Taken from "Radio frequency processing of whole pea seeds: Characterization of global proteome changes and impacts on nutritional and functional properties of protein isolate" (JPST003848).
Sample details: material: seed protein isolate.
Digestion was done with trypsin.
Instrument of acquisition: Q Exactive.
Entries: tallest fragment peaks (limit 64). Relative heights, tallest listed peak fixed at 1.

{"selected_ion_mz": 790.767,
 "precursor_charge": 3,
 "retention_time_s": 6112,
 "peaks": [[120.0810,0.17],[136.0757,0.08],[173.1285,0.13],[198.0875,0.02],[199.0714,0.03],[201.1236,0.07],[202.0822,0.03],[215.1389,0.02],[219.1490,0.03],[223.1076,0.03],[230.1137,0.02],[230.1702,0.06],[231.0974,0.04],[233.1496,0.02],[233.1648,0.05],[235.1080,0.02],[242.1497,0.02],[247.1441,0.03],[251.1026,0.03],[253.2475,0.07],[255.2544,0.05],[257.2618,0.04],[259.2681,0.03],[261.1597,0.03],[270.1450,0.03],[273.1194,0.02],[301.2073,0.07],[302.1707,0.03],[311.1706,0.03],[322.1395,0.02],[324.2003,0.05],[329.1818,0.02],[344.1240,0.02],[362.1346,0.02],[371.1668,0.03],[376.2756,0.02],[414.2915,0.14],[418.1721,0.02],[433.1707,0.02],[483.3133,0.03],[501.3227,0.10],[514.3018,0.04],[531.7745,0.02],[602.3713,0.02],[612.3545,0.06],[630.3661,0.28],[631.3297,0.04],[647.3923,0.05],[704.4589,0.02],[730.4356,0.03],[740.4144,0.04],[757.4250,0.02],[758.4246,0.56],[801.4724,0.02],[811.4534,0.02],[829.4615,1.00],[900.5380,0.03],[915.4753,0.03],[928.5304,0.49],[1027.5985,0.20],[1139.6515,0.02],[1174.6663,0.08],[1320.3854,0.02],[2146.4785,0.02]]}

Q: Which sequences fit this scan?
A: (+229.16)-AISEQAVVFLQSYANSISLT 99%

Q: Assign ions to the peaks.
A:
829.4615	b(6)
758.4246	b(5)
928.5304	b(7)
630.3661	b(4)
1027.5985	b(8)
120.0810	immonium F
414.2915	b(2)
173.1285	IS-CO internal
501.3227	b(3)
136.0757	immonium Y
1174.6663	b(9)
301.2073	b(1)
201.1236	IS internal
612.3545	b(4)-H2O
230.1702	cleaved tag
233.1648	FL-CO internal
740.4144	b(5)-H2O
247.1441	VF internal
202.0822	NS internal
302.1707	y(3)-H2O
900.5380	a(7)
219.1490	VF-CO internal
223.1076	SY-CO internal
261.1597	FL internal
483.3133	b(3)-H2O
251.1026	SY internal
311.1706	LQS-H2O internal
235.1080	YA internal
602.3713	a(4)
801.4724	a(6)
242.1497	LQ internal
322.1395	SYA internal
811.4534	b(6)-H2O
329.1818	LQS internal
273.1194	ANS internal
215.1389	y(2)-H2O
233.1496	y(2)

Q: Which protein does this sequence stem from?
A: MICOS complex subunit MIC60 (KIW84_071414, A0A9D4VIQ2, Pisum sativum), residues 631 to 650.

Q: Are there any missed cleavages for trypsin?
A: No, none.